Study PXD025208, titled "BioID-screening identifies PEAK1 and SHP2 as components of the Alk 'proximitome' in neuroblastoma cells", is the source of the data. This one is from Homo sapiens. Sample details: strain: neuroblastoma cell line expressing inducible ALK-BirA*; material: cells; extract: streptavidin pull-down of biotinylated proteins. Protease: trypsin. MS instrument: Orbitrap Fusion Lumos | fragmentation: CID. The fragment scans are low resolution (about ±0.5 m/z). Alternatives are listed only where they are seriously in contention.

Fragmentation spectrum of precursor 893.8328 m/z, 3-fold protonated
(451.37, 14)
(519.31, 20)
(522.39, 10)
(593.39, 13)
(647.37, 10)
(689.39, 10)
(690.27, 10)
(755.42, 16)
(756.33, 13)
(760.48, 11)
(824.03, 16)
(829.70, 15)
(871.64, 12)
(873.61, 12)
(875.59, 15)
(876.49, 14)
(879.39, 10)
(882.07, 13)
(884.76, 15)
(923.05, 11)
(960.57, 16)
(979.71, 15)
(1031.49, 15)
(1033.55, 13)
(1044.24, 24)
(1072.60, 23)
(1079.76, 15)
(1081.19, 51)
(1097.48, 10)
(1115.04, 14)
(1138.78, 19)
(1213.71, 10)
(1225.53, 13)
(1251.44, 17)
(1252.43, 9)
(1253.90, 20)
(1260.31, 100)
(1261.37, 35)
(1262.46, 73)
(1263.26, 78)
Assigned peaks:
  1081.19 y17++
  1044.24 b16++
  519.31 b2+
  1138.78 y18++
  824.03 y12++
  960.57 y15++
  979.71 b15++
  1079.76 b17++
  451.37 y1+
  1115.04 b18++
  1033.55 b7+
  593.39 y3+
  923.05 b14++
  760.48 b4+
  647.37 b3+
  522.39 y2+
Interpretation: [TMTpro]-VDQLSGEQEVLRGELEAAK[TMTpro]
Probability: 0.99
Mods: a TMTpro tag on the N-terminus and a TMTpro tag on K19 | Formula: C103[13C]14H197N27[15N]4O39 | Calculated mass: 2678.4736 Da | Precursor error: +1.1 ppm | Matched intensity: 33% | Bond coverage: 10 of 18 | Protein: C-Jun-amino-terminal kinase-interacting protein 3 (MAPK8IP3, Q9UPT6)